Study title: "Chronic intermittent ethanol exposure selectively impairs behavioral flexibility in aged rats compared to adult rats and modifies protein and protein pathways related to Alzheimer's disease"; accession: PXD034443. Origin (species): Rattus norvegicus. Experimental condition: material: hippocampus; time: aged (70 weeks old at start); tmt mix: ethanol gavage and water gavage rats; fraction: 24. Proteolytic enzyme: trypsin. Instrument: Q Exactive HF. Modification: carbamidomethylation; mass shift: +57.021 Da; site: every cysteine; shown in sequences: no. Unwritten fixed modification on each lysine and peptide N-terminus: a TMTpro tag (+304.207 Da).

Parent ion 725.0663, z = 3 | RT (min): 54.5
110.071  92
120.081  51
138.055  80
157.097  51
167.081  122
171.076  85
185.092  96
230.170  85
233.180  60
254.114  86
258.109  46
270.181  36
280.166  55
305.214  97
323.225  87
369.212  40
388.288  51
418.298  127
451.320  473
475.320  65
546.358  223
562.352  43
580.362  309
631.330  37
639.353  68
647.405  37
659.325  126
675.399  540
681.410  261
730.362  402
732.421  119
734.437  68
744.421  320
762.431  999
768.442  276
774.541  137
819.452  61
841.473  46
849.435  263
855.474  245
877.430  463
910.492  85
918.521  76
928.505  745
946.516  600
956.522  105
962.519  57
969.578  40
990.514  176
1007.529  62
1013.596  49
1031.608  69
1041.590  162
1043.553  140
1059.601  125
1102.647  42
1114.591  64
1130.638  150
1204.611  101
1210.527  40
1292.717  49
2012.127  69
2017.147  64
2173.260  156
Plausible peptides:
  LGAESPSIASTSSTEK | near certain
Molecular formula: C80[13C]14H159N19[15N]4O34 | Theoretical neutral mass: 2172.1771 Da | Cleavages seen: 14 of 15 | Protein match: Plakophilin 4 (Pkp4, F1M2K6) | Residues: 29-44 | Precursor neutral mass: 2172.177 Da | Stretches of unproven order: P6-S7
Explained peaks: internal SP-CO = 157.097, internal SP-H2O = 167.081, internal SP = 185.092, internal GAE = 258.109, whole tag = 305.214, internal PSIA = 369.212, b1 = 418.298, y1 = 451.320, b2 = 475.320, b3 = 546.358, y2-H2O = 562.352, y2 = 580.362, a4 = 647.405, b4 = 675.399, y3 = 681.410, a5 = 734.437, b5-H2O = 744.421, b5 = 762.431, y4 = 768.442, b6-H2O = 841.473, y5 = 855.474, a7 = 918.521, b7-H2O = 928.505, b7 = 946.516, y6 = 956.522, a8 = 1031.608, b8-H2O = 1041.590, y7 = 1043.553, b8 = 1059.601, a9 = 1102.647, y8 = 1114.591, b9 = 1130.638